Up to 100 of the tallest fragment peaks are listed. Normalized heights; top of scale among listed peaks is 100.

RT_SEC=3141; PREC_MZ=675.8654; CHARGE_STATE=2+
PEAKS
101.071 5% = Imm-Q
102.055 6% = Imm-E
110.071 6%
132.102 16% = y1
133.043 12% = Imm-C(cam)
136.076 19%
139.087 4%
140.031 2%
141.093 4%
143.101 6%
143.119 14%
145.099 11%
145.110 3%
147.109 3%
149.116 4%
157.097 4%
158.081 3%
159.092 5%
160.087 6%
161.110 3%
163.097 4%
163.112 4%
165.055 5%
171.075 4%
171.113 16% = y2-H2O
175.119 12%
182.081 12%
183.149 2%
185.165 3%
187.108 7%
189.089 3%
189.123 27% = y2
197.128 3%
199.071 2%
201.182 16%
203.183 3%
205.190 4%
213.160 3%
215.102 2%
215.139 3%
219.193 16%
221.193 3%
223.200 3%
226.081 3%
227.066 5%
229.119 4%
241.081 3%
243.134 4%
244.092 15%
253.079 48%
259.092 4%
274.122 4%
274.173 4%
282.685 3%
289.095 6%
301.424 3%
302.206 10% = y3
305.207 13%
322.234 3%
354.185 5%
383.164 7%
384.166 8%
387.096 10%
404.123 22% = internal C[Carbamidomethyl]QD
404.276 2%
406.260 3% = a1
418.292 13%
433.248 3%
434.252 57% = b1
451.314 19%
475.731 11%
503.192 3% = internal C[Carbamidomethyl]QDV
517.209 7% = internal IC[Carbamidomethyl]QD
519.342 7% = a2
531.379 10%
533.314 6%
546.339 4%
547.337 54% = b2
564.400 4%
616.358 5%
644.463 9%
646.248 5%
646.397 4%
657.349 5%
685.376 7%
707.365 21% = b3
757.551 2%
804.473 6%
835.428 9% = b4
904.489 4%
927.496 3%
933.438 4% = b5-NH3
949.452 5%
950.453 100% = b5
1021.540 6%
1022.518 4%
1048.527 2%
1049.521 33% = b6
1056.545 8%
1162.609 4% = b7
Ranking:
1. [iTRAQ8plex]-EIC[Carbamidomethyl]QDVLGL, very strong, 99%
Chemical formula: C51[13C]7H99N14[15N]O19S | Calculated monoisotopic mass: 1349.7168 Da | Precursor error: -0.4 ppm | Bond coverage: 8 of 8 | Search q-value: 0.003 | Cleavage: one end was not made by the enzyme | Order not fixed by the main ion series: none

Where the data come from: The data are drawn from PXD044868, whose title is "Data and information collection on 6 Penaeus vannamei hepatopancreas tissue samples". The sample derives from Penaeus vannamei. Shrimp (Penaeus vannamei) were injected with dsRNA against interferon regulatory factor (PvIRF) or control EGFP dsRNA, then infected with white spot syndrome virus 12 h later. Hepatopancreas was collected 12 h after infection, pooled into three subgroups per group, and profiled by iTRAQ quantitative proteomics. Enzyme: trypsin. Run on Q Exactive HF.